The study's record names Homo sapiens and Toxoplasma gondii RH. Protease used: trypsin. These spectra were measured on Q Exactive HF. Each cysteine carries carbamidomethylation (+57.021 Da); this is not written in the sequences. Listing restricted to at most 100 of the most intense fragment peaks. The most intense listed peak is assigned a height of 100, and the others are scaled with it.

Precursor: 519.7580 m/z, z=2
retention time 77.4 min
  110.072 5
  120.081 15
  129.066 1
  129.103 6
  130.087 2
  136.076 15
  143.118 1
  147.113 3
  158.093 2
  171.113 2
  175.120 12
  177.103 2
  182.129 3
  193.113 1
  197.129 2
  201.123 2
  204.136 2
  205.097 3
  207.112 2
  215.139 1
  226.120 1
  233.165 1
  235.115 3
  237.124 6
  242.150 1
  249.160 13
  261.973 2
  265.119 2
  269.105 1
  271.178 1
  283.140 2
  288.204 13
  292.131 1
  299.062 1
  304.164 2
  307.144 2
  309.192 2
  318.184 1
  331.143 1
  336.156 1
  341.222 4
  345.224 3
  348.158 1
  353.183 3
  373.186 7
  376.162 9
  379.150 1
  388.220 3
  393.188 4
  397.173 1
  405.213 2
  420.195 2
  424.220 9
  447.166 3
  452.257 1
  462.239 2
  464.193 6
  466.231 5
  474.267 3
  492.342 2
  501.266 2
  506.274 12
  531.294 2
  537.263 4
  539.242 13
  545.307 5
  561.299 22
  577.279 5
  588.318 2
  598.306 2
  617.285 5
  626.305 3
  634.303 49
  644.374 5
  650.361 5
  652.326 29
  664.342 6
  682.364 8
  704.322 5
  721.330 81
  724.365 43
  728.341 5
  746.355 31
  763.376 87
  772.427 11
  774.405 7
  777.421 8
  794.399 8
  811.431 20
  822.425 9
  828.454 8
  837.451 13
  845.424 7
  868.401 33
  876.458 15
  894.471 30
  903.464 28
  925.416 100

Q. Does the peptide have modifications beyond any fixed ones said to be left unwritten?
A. No, none.

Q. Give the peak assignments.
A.
120.081: imm F
143.118: a_2+
158.093: y_1-NH3+
171.113: b_2+
175.120: y_1+
292.131: GFS internal
304.164: y_2+
318.184: b_3+
331.143: GLC internal
405.213: b_4+
447.166: y_3-NH3+
462.239: b_5+
464.193: y_3+
577.279: y_4+
634.303: y_5+
721.330: y_6+
868.401: y_7+
925.416: y_8+

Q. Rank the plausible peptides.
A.
1. LGFSGLCER | secure, 99%

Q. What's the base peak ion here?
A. m/z 925.416 is identified as y_8+, representing the last 8 residues (GFSGLCER), charge 1+.

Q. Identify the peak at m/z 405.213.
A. m/z 405.213 corresponds to b_4+, i.e. the first 4 residues (LGFS), charge 1+.

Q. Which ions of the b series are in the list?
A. b2, b3, b4 and b5.